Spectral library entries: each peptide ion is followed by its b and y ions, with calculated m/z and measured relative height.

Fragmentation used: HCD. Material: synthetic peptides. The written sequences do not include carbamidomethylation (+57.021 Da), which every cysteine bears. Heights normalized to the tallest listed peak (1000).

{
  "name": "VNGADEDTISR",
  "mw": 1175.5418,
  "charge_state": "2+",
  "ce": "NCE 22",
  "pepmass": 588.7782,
  "MZ": [175.12,214.12,262.15,271.14,342.18,375.24,418.19,453.71,457.20,476.28,482.22,539.24,586.25,591.31,701.27,720.35,802.32,835.38,906.42,915.41,963.44,1002.44,1077.48],
  "relInt": [50,795,222,225,184,79,15,3,90,143,93,693,37,325,36,266,12,751,154,20,1000,8,122],
  "assignment": ["y1","b2","y2","b3","b4","y3","y7++","y8++","b5","y4","y9++","y10++","b6","y5","b7","y6","b8","y7","y8","b9","y9","b10","y10"]
}

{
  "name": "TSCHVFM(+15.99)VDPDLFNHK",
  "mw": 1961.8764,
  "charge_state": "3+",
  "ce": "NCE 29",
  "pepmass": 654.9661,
  "MZ": [147.11,189.09,284.17,329.69,366.66,387.20,398.21,435.73,440.18,486.18,489.71,493.24,545.28,547.23,585.24,616.29,653.27,658.37,689.83,732.31,739.36,773.39,807.89,840.36,870.45,879.35,887.91,931.42,978.42,985.47,1084.54,1093.44,1231.58,1305.52],
  "relInt": [56,76,108,41,78,13,121,837,412,137,62,82,177,174,272,16,16,243,12,269,12,184,26,10,1000,277,14,15,69,132,45,205,8,14],
  "assignment": ["y1","b2","y2","y5++","b6++","y6++","y3","y7++","b7++","b4","b8++","y8++","y4","b9++","b5","y10++","b11++","y5","y11++","b6","y12++","y6","y13++","b14++","y7","b7","y14++","y15++","b8","y8","y9","b9","y10","b11"]
}

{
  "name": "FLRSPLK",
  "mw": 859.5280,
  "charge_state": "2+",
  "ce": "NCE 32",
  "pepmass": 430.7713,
  "MZ": [147.11,252.65,260.20,261.16,301.18,357.24,357.25,357.72,417.26,444.28,504.29,600.38,601.35,713.47,714.43],
  "relInt": [742,116,59,73,574,46,46,17,241,48,555,242,99,229,1000],
  "assignment": ["y1","b4++","y2","b2","b5++","y6++","y3","b6++","b3","y4","b4","y5","b5","y6","b6"]
}

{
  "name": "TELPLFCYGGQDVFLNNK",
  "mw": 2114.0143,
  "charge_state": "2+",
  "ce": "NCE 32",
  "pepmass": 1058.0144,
  "MZ": [147.11,231.10,261.16,344.18,375.20,441.23,488.28,554.32,635.35,701.39,734.42,849.45,886.43,942.97,977.51,1034.53,1091.55,1254.61,1414.64,1561.71,1674.79,1771.85],
  "relInt": [47,1000,268,203,493,212,361,31,647,49,227,129,550,84,32,201,593,613,578,365,100,211],
  "assignment": ["y1","b2","y2","b3","y3","b4","y4","b5","y5","b6","y6","y7","y15++","y16++","y8","y9","y10","y11","y12","y13","y14","y15"]
}

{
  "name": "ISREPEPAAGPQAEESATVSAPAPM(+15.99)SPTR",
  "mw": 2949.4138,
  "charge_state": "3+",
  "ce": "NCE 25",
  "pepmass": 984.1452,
  "MZ": [175.12,201.12,276.17,352.67,357.22,373.22,436.72,460.25,472.24,486.27,504.76,515.75,565.29,583.32,615.81,617.31,652.83,694.85,704.34,712.36,717.35,759.37,775.38,781.88,825.39,859.41,860.91,872.43,880.45,911.43,923.44,943.47,951.49,960.97,971.96,1000.47,1004.48,1008.51,1030.50,1035.99,1040.00,1071.51,1088.53,1120.04,1124.05,1129.57,1230.61,1233.08,1233.62,1246.09,1289.61,1297.61,1301.65,1304.66,1388.68,1433.70,1517.73,1562.74,1646.77,1649.78,1720.81,1821.86,1920.93],
  "relInt": [3,5,2,36,9,15,117,18,34,24,2,5,2,3,4,14,31,2,111,98,39,2,23,67,51,6,124,1000,49,159,5,212,88,204,13,14,111,46,497,10,216,4,11,31,24,94,90,4,20,3,2,5,22,13,24,12,15,11,5,3,9,3,4],
  "assignment": ["y1","b2","y2","y6++","b3","y3","y8++","y4","y9++","b4","b10++","y10++","y11++","b5","y12++","b12++","b13++","y14++","y6","b6","b14++","y15++","y7","b15++","b16++","y17++","b17++","y8","b8","b18++","y18++","y9","b9","b19++","y19++","y20++","b20++","b10","y10","y21++","b21++","y22++","b22++","y23++","b23++","y11","y12","y25++","b12","b25++","b26++","y26++","y13","b13","y14","b14","y15","b15","y16","b16","b17","b18","b19"]
}

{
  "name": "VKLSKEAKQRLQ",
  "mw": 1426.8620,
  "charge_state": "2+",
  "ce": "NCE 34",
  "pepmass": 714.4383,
  "MZ": [147.08,228.17,341.25,416.26,428.29,500.80,544.31,544.32,556.38,584.86,600.86,641.40,664.90,672.42,685.42,743.45,756.46,872.49,884.56,1000.59,1087.62,1200.71,1328.80],
  "relInt": [22,358,288,161,49,155,693,693,79,117,728,115,608,304,77,628,59,831,49,414,1000,663,31],
  "assignment": ["y1","b2","b3","y3","b4","y8++","y9++","y4","b5","b10++","y10++","b11++","y11++","y5","b6","y6","b7","y7","b8","y8","y9","y10","y11"]
}